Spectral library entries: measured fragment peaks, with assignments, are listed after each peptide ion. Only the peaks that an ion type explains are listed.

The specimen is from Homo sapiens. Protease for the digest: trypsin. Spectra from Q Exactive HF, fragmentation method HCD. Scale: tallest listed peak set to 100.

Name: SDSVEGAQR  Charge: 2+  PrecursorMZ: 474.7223
[203.07,23%] = b2
[272.09,22%] = b3-H2O
[290.10,22%] = b3
[431.24,55%] = y4
[560.28,100%] = y5
[659.34,23%] = y6
[746.38,27%] = y7
Match probability: 0.99